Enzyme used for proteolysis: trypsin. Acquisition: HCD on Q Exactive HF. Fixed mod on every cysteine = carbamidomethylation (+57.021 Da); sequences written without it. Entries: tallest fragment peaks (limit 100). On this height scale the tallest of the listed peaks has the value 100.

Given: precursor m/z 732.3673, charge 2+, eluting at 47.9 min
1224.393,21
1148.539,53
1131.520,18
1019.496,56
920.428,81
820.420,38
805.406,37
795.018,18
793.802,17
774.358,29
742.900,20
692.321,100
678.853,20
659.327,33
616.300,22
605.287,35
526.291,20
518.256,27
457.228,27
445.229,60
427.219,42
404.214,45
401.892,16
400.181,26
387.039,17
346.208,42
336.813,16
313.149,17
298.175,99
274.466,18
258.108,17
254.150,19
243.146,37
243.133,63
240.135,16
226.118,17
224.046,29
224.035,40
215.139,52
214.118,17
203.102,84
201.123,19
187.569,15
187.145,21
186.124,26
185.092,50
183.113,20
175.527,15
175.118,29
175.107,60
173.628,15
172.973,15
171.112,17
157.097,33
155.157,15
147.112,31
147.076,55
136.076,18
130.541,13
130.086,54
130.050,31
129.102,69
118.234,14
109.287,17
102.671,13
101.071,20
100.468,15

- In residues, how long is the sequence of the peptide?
  Number of residues: 13.

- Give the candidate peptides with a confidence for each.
  TTIEVDISSNKEQ
Estimated confidence: secure

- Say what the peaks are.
  101.071	imm Q
130.050	y1-NH3
147.076	y1
175.107	a2
183.113	int IS-H2O
185.092	b2-H2O
187.145	int TI-CO
201.123	int IS
203.102	b2
215.139	int TI
243.133	int IE
243.146	int NK
258.108	y2-H2O
298.175	b3-H2O
404.214	y3
427.219	b4-H2O
445.229	b4
457.228	int IEVD
518.256	y4
526.291	b5-H2O
605.287	y5
659.327	b6
692.321	y6
805.406	y7
920.428	y8
1019.496	y9
1131.520	y10-NH3
1148.539	y10

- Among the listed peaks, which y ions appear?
  y1, y3, y4, y5, y6, y7, y8, y9 and y10.

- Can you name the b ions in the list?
  b2, b4 and b6.